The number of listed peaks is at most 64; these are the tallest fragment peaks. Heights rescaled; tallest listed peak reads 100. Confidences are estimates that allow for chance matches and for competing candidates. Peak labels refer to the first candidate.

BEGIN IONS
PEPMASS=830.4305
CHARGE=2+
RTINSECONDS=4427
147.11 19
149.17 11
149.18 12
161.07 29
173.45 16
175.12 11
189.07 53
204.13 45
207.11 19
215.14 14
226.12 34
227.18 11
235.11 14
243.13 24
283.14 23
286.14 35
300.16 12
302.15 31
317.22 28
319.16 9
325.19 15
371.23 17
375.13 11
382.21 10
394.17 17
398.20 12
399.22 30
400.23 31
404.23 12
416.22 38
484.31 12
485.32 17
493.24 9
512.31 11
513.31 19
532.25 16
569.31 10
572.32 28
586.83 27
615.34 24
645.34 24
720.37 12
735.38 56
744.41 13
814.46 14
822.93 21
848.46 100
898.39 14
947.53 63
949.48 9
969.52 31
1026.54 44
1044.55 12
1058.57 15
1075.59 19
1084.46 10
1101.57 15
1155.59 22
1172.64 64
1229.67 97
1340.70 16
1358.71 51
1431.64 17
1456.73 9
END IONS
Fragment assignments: y1 = 147.11 | a2 = 161.07 | b2 = 189.07 | y2 = 204.13 | int. IE-CO = 215.14 | int. PQ = 226.12 | int. IE = 243.13 | int. GPQ = 283.14 | int. IEG = 300.16 | b3 = 302.15 | y3 = 319.16 | int. PQV = 325.19 | int. GPQV = 382.21 | y4-H2O = 398.20 | y4 = 416.22 | int. YRPN(+0.98) = 532.25 | y5 = 572.32 | y10^2 = 586.83 | y11^2 = 615.34 | y6 = 735.38 | y7 = 848.46 | y8 = 947.53 | y9-NH3 = 1058.57 | y9 = 1075.59 | y10 = 1172.64 | y11 = 1229.67 | y12-H2O = 1340.70 | y12 = 1358.71 | b13 = 1456.73
Proposed sequence: GMIEGPQVLYRPN(+0.98)GK
How sure: very high, 99%
Also possible: none close
Modifications: deamidation on N13
Calculated mass: 1658.8450 Da
Intensity explained: 61%
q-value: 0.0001
Protein match: MORN repeat protein (HMPREF0397_1313, D5RDM8)
Protein positions: 110-124
Organism: Fusobacterium nucleatum
Observed mass: 1658.846 Da
Order taken from the database: G1-M2

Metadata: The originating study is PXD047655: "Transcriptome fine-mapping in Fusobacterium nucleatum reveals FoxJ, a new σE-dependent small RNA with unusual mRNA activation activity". The analysed material came from Fusobacterium nucleatum subsp. nucleatum ATCC 23726. Proteins were proteolysed with trypsin. The instrument was Orbitrap Fusion, and the fragmentation method was HCD.